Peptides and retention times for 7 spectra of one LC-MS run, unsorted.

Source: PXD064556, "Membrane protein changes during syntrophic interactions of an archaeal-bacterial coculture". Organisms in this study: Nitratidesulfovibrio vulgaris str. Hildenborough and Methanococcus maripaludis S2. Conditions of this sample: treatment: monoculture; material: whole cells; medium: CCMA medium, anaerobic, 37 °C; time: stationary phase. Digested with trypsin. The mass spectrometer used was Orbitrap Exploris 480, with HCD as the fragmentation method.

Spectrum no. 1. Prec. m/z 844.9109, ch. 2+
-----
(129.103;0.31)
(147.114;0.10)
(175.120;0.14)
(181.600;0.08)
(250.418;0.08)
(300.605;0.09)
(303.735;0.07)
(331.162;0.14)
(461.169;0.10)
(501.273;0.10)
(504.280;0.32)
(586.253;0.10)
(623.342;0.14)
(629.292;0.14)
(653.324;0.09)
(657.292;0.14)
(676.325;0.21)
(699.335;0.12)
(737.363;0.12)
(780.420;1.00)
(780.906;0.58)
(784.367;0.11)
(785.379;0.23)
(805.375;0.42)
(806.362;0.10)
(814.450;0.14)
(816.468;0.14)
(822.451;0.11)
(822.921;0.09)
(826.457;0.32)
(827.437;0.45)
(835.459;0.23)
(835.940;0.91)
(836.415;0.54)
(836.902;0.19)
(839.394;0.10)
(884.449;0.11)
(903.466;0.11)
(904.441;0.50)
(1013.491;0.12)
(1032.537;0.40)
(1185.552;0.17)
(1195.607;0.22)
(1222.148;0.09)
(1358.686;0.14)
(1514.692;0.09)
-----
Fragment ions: y1 = 175.12, b3 = 331.16, y4 = 504.28, a5 = 629.29, b5 = 657.29, y6 = 676.33, b6 = 785.38, y7 = 805.38, b7 = 884.45, y8 = 904.44, b8 = 1013.49, y9 = 1032.54, b10 = 1185.55, y10 = 1195.61, b13 = 1514.69
Hits: {"KSDYYKVEGN(+0.98)TVER": "firm"}
Elution time: 12.8 minutes

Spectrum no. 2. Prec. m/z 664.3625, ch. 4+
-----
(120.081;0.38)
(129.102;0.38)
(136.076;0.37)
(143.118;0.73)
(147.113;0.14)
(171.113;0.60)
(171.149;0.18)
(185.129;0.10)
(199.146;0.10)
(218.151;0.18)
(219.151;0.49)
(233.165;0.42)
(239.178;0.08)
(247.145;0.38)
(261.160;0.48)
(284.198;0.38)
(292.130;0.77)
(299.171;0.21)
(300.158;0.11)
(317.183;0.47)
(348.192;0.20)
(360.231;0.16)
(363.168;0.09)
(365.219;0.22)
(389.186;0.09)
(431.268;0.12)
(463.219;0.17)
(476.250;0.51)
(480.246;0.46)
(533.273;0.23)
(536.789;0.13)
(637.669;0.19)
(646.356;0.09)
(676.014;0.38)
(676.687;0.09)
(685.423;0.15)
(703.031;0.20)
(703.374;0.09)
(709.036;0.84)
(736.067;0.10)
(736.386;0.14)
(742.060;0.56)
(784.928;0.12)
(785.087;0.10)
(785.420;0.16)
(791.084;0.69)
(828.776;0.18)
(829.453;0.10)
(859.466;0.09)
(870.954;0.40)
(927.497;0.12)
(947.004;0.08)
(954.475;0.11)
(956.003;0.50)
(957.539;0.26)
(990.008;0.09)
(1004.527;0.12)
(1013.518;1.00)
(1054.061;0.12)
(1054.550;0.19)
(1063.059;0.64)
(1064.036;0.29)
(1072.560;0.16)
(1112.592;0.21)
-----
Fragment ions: imm F = 120.08, y1-H2O = 129.10, a2 = 143.12, y1 = 147.11, b2 = 171.11, int(VV-CO) = 171.15, int(VV) = 199.15, y2 = 218.15, int(FV-CO) = 219.15, int(IF-CO) = 233.17, int(FV) = 247.15, int(IF) = 261.16, b3 = 284.20, int(VIF) = 360.23, b4 = 431.27, y10^2 = 536.79, y18^3 = 637.67, y19^3 = 676.01, y6 = 685.42, y20^3 = 709.04, y21^3 = 742.06, y14^2 = 784.93, y22^3 = 791.08, y23^3 = 828.78, y16^2 = 870.95, y17^2 = 927.50, y18-H2O^2 = 947.00, y18^2 = 956.00, y9 = 957.54, y19^2 = 1013.52, y10-H2O = 1054.55, y20^2 = 1063.06, y10 = 1072.56, y21^2 = 1112.59
Hits: {"AVIFVVDGLGDRPDKN(+0.98)GNTPLKEAK": "firm"}
Elution time: 26.9 minutes

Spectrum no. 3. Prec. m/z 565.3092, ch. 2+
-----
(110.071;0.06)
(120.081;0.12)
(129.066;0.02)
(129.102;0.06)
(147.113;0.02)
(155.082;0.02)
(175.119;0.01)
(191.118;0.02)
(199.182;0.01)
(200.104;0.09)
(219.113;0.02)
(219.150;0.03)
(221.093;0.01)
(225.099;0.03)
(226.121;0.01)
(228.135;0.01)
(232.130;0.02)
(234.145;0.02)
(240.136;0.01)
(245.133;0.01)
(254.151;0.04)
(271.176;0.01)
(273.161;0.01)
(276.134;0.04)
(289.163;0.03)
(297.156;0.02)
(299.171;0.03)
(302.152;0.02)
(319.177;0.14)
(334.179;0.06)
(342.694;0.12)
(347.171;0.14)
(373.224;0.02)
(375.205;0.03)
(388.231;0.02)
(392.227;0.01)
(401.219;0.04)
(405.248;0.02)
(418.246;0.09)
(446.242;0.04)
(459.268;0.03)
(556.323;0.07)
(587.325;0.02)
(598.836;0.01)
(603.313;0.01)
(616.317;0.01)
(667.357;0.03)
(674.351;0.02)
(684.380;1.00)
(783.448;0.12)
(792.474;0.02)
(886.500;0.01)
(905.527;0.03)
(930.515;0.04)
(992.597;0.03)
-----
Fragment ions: imm F = 120.08, b2 = 129.07, y1 = 175.12, int(AF-CO) = 191.12, b3 = 200.10, int(AF) = 219.11, int(PQ) = 226.12, int(AVG) = 228.14, int(GAF) = 276.13, y3 = 289.16, int(PQA) = 297.16, int(QAV) = 299.17, a4 = 319.18, y7-NH3^2 = 334.18, y7^2 = 342.69, b4 = 347.17, int(GAFV) = 375.21, y4 = 388.23, y8^2 = 392.23, a5 = 418.25, b5 = 446.24, y5 = 459.27, y6 = 587.33, y7-NH3 = 667.36, y7 = 684.38, y8 = 783.45, y9 = 930.52
Hits: {"AGAFVPQAVGGR": "firm"}
Elution time: 20.2 minutes

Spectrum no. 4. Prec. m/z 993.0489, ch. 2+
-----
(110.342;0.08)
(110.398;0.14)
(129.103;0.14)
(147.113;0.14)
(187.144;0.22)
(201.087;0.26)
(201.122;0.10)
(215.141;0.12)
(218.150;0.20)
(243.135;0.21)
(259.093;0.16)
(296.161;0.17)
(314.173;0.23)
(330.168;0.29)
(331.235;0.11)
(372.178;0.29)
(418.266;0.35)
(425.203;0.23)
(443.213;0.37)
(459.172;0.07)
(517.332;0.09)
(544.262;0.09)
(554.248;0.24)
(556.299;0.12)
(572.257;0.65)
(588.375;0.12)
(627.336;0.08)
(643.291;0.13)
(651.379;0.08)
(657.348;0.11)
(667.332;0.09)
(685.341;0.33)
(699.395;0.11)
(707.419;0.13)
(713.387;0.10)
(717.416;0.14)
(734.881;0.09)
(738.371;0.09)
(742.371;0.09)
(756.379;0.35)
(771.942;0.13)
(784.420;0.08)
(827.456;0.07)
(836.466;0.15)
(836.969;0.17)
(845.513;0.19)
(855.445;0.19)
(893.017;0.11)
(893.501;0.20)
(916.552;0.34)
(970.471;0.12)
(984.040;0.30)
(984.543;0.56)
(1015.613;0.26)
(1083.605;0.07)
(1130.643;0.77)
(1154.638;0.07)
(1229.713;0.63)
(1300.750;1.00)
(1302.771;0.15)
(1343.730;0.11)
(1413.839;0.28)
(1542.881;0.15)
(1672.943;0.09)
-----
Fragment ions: y1-H2O = 129.10, y1 = 147.11, b2 = 201.09, y2-NH3 = 201.12, int(LE-CO) = 215.14, y2 = 218.15, int(LE) = 243.14, int(EE) = 259.09, b3-H2O = 296.16, b3 = 314.17, y3 = 331.24, int(LEE) = 372.18, y4 = 418.27, b4-H2O = 425.20, b4 = 443.21, y5 = 517.33, a5 = 544.26, b5-H2O = 554.25, b5 = 572.26, y6 = 588.38, a6 = 657.35, b6-H2O = 667.33, b6 = 685.34, y7-H2O = 699.40, y14^2 = 707.42, y7 = 717.42, b14^2 = 734.88, b7-H2O = 738.37, b7 = 756.38, y15^2 = 771.94, b15^2 = 784.42, y16-H2O^2 = 827.46, y16^2 = 836.47, y16^2 13C = 836.97, y8 = 845.51, b8 = 855.45, y17^2 = 893.02, y9 = 916.55, b9 = 970.47, prec-H2O^2 = 984.04, prec-NH3^2 = 984.54, y10 = 1015.61, y11 = 1130.64, y12 = 1229.71, y13 = 1300.75, y14 = 1413.84, y15 = 1542.88
Hits: {"EALEEIAVDVAKEAVSLAK": "firm"}
Elution time: 54.3 minutes

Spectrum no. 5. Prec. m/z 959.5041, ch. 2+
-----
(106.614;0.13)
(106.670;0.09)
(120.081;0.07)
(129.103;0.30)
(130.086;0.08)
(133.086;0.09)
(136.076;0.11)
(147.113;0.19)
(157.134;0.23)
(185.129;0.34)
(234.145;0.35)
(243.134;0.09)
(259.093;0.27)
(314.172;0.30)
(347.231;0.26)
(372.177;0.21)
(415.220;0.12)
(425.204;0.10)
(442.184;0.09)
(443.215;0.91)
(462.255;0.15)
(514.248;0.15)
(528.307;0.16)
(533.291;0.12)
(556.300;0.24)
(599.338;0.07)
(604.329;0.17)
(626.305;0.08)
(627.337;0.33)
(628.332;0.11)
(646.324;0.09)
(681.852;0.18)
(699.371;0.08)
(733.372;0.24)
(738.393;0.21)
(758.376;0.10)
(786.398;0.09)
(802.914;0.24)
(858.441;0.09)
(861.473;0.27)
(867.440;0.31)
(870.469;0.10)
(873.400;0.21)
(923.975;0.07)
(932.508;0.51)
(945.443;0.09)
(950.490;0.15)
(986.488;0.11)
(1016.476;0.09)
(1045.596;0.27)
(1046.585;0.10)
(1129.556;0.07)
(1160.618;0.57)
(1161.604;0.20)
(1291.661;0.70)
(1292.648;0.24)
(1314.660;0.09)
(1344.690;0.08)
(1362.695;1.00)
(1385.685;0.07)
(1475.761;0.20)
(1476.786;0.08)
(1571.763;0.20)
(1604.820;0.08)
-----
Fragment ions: y1-H2O = 129.10, y1-NH3 = 130.09, y1 = 147.11, a2 = 157.13, b2 = 185.13, y2 = 234.15, int(LE) = 243.13, int(EE) = 259.09, b3 = 314.17, y3 = 347.23, int(LEE) = 372.18, a4 = 415.22, b4-H2O = 425.20, b4 = 443.22, y4 = 462.26, a5 = 528.31, y5 = 533.29, b5 = 556.30, a6 = 599.34, y6 = 604.33, b6 = 627.34, y12^2 = 646.32, y13^2 = 681.85, y7 = 733.37, y14^2 = 738.39, b7 = 758.38, b15^2 = 786.40, y15^2 = 802.91, y16-H2O^2 = 858.44, y8 = 861.47, y16^2 = 867.44, b8 = 873.40, y17^2 = 923.98, y9 = 932.51, prec-H2O^2 = 950.49, b9 = 986.49, y10 = 1045.60, y11 = 1160.62, y12 = 1291.66, b12 = 1314.66, y13-H2O = 1344.69, y13 = 1362.70, b13 = 1385.69, y14 = 1475.76, b15 = 1571.76, y15 = 1604.82
Hits: {"ALEEIAMDIAKEAADLSK": "firm"}
Elution time: 56.9 minutes

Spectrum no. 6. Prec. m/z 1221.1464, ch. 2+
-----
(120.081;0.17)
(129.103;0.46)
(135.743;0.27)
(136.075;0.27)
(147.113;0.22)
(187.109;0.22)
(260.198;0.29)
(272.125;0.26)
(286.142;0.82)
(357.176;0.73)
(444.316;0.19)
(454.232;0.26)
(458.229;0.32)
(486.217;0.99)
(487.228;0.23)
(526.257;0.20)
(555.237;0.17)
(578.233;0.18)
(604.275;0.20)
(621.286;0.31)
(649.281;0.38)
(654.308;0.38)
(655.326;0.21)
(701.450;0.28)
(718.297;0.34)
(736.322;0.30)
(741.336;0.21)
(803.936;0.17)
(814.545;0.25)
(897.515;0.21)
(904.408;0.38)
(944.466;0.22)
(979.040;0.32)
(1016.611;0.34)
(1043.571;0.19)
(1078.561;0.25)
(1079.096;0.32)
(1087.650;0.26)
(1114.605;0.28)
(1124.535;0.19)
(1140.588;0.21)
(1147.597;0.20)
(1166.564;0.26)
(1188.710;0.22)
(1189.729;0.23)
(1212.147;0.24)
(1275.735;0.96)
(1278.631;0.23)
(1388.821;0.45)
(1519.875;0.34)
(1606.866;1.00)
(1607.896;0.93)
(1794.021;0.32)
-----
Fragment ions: y1-H2O = 129.10, imm Y = 136.08, y1 = 147.11, a2 = 187.11, y2 = 260.20, int(AAE) = 272.13, b3 = 286.14, b4 = 357.18, y4 = 444.32, b5 = 486.22, a6 = 621.29, b6 = 649.28, y6 = 701.45, b7-H2O = 718.30, b7 = 736.32, y15^2 = 803.94, y7 = 814.55, b9-H2O = 904.41, y9 = 1016.61, y20^2 = 1078.56, y10 = 1087.65, y11 = 1188.71, prec-H2O^2 = 1212.15, y12 = 1275.74, y13 = 1388.82, y14 = 1519.88, y15 = 1606.87
Hits: {"DVAAEYSVSMLSTAMALKEALIK": "firm"}
Elution time: 53.1 minutes

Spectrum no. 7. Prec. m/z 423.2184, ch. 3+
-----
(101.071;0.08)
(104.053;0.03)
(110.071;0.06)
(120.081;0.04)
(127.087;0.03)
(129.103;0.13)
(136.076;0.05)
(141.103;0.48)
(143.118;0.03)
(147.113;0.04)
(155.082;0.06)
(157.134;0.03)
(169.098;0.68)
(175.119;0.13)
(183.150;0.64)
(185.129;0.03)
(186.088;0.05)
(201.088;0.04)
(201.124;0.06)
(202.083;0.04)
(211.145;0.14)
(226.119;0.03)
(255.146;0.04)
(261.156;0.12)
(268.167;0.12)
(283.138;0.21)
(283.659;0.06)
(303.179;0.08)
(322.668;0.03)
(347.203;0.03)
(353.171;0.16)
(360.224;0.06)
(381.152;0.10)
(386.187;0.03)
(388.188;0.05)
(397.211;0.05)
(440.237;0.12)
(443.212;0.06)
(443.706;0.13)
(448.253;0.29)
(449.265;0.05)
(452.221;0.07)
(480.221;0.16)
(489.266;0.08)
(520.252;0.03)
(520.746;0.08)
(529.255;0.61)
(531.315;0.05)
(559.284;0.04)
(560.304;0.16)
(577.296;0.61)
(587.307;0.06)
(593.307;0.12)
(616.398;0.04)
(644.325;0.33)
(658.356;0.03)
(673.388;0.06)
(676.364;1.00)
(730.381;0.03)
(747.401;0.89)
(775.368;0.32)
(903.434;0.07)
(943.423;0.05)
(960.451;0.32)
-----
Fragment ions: imm Q = 101.07, imm M = 104.05, imm H = 110.07, imm F = 120.08, y1 = 175.12, a2 = 183.15, b2 = 211.15, int(LPG) = 268.17, y2 = 303.18, y5^2 = 322.67, y9^3 = 353.17, y6^2 = 388.19, y3 = 440.24, y7-NH3^2 = 443.71, y7^2 = 452.22, y9-NH3^2 = 520.75, y9^2 = 529.26, y4 = 587.31, y5 = 644.33, y6 = 775.37, y7 = 903.43, y8-NH3 = 943.42, y8 = 960.45
Hits: {"PLPGQMGFHQR": "firm"}
Elution time: 17.7 minutes